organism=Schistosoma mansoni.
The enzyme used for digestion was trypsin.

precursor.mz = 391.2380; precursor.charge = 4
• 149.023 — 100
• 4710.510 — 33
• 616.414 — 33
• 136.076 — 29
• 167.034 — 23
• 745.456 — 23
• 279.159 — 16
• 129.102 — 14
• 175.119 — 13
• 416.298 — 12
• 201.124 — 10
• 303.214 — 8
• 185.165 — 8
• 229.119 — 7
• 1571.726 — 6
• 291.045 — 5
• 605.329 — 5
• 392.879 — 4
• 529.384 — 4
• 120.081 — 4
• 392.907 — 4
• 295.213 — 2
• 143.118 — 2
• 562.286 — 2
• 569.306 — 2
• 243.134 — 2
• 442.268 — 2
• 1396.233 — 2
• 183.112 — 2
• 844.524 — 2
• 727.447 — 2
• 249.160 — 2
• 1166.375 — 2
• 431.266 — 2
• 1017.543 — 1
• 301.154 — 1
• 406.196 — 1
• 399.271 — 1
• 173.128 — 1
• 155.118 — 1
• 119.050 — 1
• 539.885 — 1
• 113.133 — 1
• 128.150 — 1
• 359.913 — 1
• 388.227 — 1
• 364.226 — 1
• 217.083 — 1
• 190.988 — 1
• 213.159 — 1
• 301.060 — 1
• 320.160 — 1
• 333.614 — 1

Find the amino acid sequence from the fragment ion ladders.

The precursor has m/z 391.2380 and charge 4+, which gives a neutral mass of 1560.923 Da.

The y series is read from the C-terminus and starts from water plus a proton (19.018):
y1 175.119: +156.101 = R
y2 303.214: +128.095 = K
y3 416.298: +113.084 = L/I
y4 529.384: +113.086 = L/I
y5 616.414: +87.030 = S
y6 745.456: +129.042 = E
y7 844.524: +99.068 = V
From: last y ion; to: whole peptide (MH+); difference: 717.41 = an unread stretch

From the N-terminus, the b series, with one proton (1.007) as its origin:
b(n) 442.268: +441.261 = an unread stretch
b(n) 605.329: +163.061 = Y

Between the cleavages of b 605.329 and y 844.524, by the precursor mass: 113.08 = L/I

Reading, N- to C-terminus: [gap 441.261]YLVESLLKR (unresolved stretches are given as masses). L is written for L/I.

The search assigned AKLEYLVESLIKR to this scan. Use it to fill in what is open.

441.261 Da is AKLE, whose residues add up to 441.259.
Whole peptide: calculated 1560.924 Da, measured 1560.923.

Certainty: near certain, 99%
Ions assigned: y1 (175.119) | y2 (303.214) | y3 (416.298) | y4 (529.384) | y5 (616.414) | y6 (745.456) | y6+++ (249.160) | y7 (844.524) | b4 (442.268) | b5 (605.329) | y3-NH3 (399.271) | y6-H2O (727.447) | y6-H2O++ (364.226) | b2-NH3 (183.112) | b3-H2O (295.213) | internal-LEY (406.196) | Y immonium (136.076)